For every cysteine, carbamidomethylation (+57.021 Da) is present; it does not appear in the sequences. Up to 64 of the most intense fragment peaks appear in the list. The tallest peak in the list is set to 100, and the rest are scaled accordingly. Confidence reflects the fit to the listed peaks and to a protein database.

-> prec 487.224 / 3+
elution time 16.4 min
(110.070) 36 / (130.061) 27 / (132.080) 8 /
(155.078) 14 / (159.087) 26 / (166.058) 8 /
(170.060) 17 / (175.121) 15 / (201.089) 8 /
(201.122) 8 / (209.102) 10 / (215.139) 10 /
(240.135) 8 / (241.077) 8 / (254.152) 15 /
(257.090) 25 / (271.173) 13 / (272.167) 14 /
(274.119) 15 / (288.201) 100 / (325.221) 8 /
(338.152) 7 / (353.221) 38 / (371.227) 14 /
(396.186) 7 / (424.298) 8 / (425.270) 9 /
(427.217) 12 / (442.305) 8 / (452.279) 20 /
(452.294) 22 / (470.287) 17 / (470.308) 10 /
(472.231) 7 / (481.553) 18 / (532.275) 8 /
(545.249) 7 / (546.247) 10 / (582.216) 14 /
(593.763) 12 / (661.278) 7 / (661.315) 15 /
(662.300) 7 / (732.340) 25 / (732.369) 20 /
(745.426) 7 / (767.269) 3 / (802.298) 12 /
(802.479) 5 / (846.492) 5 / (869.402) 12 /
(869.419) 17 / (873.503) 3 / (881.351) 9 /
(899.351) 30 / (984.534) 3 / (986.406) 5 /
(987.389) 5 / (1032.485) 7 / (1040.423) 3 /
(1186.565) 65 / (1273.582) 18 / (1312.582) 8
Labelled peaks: 110.070 (immonium H), 175.121 (y1), 271.173 (y2-NH3), 274.119 (b2), 288.201 (y2), 396.186 (y10(3+)), 481.553 (precursor-NH3(3+)), 532.275 (y4), 545.249 (y9(2+)), 661.315 (y5), 732.340 (y6), 869.419 (y7), 1032.485 (y8), 1186.565 (y10), 1273.582 (y11)
Call: WSPGYHAEEDLR
Match confidence: 99%
PTMs: none; Chemical formula: C65H90N18O21; Calculated monoisotopic mass: 1458.6528 Da; Cleavages seen: 10 of 11; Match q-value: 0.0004; Observed mass: 1458.650 Da; Stretches of unproven order: E9-D10

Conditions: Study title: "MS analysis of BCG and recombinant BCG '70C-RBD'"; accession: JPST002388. Sauton medium cultures; culture filtrate and cell lysate separated by SDS-PAGE; 40 and 60 kDa bands excised, reduced, alkylated, in-gel trypsin digestion; nanoLC on TripleTOF 5600+ in data-dependent mode. Recorded for this sample: organism: Mycobacterium bovis BCG; medium: Sauton medium; extract: SDS-PAGE gel band, in-gel trypsin digest. Proteins were subjected to digestion with trypsin. The instrument was TripleTOF 5600.